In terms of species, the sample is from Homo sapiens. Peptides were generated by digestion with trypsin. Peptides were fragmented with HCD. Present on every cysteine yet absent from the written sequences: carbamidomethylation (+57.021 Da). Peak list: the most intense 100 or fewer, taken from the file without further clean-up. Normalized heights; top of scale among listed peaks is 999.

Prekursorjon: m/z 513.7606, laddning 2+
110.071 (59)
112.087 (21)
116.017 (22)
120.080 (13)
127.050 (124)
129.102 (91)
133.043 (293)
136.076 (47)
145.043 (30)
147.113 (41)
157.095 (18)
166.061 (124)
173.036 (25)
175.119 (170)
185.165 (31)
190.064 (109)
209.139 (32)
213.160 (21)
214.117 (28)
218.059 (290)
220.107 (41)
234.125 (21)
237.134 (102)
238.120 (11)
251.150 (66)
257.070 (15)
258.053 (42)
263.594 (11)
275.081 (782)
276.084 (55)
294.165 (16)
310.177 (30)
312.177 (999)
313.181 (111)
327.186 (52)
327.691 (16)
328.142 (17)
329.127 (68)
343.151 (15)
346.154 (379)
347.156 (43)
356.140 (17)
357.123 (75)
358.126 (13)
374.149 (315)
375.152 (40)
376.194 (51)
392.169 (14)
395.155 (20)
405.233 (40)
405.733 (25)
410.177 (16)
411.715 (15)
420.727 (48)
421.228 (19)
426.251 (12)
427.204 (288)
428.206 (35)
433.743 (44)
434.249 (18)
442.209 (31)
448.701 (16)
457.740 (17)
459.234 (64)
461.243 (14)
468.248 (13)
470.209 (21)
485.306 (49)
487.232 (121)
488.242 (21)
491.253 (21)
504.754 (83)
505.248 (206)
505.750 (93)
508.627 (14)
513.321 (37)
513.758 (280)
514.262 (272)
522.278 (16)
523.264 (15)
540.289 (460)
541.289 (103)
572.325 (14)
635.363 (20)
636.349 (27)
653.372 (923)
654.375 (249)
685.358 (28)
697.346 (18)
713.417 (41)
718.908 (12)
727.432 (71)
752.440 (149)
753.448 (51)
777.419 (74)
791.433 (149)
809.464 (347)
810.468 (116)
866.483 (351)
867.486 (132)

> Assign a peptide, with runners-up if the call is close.
#1 CGGVLIDHR (0.99)

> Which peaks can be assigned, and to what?
ion	m/z
Imm-H	110.07
Imm-R-NH3	112.09
int GV-CO	129.10
a1	133.04
int GV	157.10
y1	175.12
int VL-CO	185.17
a2	190.06
int VL	213.16
int GGV	214.12
b2	218.06
b3-H2O	257.07
b3	275.08
b3 13C	276.08
y2-H2O	294.17
y2	312.18
y2 13C	313.18
y5++	327.19
y5++ 13C	327.69
a4	346.15
a4 13C	347.16
b4-H2O	356.14
b4	374.15
b4 13C	375.15
y7++	405.23
y7++ 13C	405.73
y3-NH3	410.18
y3	427.20
y3 13C	428.21
y8++	433.74
y8++ 13C	434.25
a5	459.23
b5	487.23
parent-H2O++	504.75
parent-NH3++	505.25
parent-NH3++ 13C	505.75
parent++	513.76
parent++ 13C	514.26
y4-H2O	522.28
y4-NH3	523.26
y4	540.29
y4 13C	541.29
y5-H2O	635.36
y5-NH3	636.35
y5	653.37
y5 13C	654.38
y6	752.44
y6 13C	753.45
y7	809.46
y7 13C	810.47
y8	866.48
y8 13C	867.49

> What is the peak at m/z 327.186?
m/z 327.186 is due to y5++, that is, the last 5 residues (LIDHR), charge 2+.

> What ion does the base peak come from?
m/z 312.177 is identified as y2, representing the last 2 residues (HR), charge 1+.